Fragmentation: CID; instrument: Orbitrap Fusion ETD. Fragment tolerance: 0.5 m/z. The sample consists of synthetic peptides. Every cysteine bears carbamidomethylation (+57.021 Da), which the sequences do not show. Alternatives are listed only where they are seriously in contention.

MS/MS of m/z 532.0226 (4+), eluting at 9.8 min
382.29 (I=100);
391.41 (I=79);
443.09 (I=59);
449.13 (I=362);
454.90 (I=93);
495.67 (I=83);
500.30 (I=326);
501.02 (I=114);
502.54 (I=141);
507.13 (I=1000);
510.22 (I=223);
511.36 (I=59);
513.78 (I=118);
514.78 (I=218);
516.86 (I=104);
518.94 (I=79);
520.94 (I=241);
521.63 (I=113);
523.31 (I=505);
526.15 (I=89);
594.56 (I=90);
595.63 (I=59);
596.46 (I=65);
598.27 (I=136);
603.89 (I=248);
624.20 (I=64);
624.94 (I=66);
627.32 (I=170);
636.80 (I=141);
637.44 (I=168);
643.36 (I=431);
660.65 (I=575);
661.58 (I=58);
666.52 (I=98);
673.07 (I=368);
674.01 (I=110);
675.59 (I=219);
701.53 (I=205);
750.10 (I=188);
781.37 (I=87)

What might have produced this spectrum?
TPGRQSPGPGHRSPDSGHVAK
Confidence in the match: confident

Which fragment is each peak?
391.41: b8++, 449.13: y13+++ or y9++, 500.30: y15+++, 598.27: y6, 627.32: b6, 643.36: y19+++, 660.65: b20+++, 673.07: y13++, 675.59: y20+++, 701.53: y14++, 750.10: y15++, 781.37: b8